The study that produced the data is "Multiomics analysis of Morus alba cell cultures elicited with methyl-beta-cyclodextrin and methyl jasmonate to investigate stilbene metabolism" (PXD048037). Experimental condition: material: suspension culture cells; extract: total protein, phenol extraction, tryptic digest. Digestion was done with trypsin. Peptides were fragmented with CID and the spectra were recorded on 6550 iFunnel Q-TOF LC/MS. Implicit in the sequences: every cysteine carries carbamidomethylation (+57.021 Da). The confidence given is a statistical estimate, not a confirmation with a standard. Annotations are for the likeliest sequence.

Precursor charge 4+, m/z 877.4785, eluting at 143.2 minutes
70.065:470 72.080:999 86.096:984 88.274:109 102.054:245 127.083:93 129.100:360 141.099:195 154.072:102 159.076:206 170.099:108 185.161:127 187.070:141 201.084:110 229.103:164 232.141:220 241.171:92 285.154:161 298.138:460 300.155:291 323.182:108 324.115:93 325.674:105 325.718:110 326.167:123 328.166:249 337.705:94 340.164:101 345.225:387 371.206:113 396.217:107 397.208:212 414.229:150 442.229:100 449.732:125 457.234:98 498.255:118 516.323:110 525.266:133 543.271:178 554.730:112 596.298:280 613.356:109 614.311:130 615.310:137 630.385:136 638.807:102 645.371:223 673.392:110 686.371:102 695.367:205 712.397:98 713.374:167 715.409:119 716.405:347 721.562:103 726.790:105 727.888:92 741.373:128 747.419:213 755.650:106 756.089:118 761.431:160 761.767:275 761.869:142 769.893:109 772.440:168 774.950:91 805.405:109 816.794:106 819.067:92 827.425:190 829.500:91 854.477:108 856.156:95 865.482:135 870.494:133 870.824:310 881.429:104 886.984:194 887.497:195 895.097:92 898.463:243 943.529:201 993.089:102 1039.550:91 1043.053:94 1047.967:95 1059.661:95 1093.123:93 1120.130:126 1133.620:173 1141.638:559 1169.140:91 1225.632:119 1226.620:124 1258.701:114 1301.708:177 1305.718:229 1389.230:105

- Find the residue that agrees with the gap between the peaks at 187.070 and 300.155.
  They sit 113.085 apart, and that matches leucine or isoleucine (L/I) (residue mass 113.084).

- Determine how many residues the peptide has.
  It contains 33 residues.

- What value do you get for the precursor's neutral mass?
  3505.885 Da; that is (m/z − 1.00728) times 4.

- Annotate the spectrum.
  imm. P (70.065) | imm. V (72.080) | imm. L/I (86.096) | imm. E (102.054) | a_2 (159.076) | b_2 (187.070) | y_2 (232.141) | AVN internal (285.154) | PAE internal (298.138) | b_3 (300.155) | y_5^2+ (323.182) | PMV internal (328.166) | y_3 (345.225) | VPAE internal (397.208) | b_5 (442.229) | y_4 (516.323) | b_6-H2O (525.266) | b_6 (543.271) | b_7-H2O (596.298) | b_7 (614.311) | y_5 (645.371) | b_8-H2O (695.367) | b_8 (713.374) | y_12^2+ (715.409) | y_6 (716.405) | y_20^3+ (761.431) | y_20^3+ M+1 (761.767) | b_9 (827.425) | y_7 (829.500) | y_23^3+ (870.494) | y_23^3+ M+1 (870.824) | b_10-NH3 (881.429) | y_15^2+ (886.984) | b_10 (898.463) | y_16^2+ (943.529) | y_17^2+ (993.089) | y_19^2+ (1093.123) | y_20^2+ (1141.638) | b_13 (1225.632) | y_11 (1301.708) | y_25-NH3^2+ (1389.230)

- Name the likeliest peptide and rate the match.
  1. GELAATAVNAPMVPAEVLTELKPFVELAEK(+43.01)LGR 0.90